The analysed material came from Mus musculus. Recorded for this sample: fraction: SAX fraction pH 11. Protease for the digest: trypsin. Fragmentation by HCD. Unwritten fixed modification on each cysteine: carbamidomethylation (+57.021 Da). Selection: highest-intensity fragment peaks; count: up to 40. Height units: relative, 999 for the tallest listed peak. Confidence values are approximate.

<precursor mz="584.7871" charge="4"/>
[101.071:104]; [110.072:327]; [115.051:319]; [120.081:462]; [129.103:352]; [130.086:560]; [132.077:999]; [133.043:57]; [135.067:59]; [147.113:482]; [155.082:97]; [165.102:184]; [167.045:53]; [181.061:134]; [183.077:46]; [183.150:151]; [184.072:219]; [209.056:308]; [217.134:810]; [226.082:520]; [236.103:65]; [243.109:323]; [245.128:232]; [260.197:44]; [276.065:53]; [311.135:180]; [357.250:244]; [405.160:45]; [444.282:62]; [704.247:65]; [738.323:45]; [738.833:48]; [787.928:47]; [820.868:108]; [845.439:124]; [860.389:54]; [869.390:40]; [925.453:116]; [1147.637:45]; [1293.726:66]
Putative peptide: NQPFCDGSHFFQRTGLSPLK
Match confidence: 90%
Mods: only the fixed ones
Monoisotopic mass: 2335.1168 Da
Precursor error: +1.1 ppm
Matched intensity: 61%
Backbone bonds with an ion: 9 of 19
What each peak is: {"147.113": "y1 +K", "260.197": "y2 +L", "357.250": "y3 +P", "444.282": "y4 +S", "1293.726": "y11", "787.928": "y14²⁺ +GSH", "845.439": "y15²⁺ +D", "925.453": "y16²⁺ +C", "243.109": "b2 +NQ", "129.103": "y1-H2O", "130.086": "y1-NH3", "226.082": "b2-NH3", "217.134": "internal PF-CO", "245.128": "internal PF", "276.065": "internal CD", "405.160": "internal PFC", "101.071": "Q immonium", "110.072": "H immonium", "120.081": "F immonium", "133.043": "C(cam) immonium"}